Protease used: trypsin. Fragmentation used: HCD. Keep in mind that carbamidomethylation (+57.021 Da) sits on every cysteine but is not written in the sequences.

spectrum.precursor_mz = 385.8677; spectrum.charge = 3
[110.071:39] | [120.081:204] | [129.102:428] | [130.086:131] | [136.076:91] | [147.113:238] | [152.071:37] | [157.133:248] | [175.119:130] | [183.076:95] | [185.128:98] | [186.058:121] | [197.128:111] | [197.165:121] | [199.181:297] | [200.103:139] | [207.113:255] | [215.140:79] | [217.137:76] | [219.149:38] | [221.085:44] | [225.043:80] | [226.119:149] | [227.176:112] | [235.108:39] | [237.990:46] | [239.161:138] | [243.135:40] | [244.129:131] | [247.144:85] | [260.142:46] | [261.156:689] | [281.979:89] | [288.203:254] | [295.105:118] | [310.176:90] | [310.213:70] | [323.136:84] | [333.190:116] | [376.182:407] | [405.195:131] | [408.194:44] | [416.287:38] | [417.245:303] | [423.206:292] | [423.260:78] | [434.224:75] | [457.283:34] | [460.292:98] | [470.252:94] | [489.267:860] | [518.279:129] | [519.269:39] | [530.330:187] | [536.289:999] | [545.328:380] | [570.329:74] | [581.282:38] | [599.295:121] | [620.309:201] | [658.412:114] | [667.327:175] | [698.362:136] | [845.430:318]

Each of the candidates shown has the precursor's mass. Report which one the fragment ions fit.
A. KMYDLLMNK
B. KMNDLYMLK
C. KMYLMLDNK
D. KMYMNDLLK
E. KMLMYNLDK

C, KMYLMLDNK.

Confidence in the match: 99%
Matched peaks: y1-H2O 129.10, y1-NH3 130.09, immonium Y 136.08, y1 147.11, y2-NH3 244.13, b2 260.14, y2 261.16, y3 376.18, b3-H2O 405.20, int MYL 408.19, b3 423.21, y4 489.27, b4-H2O 518.28, b4 536.29, y5 620.31, b5 667.33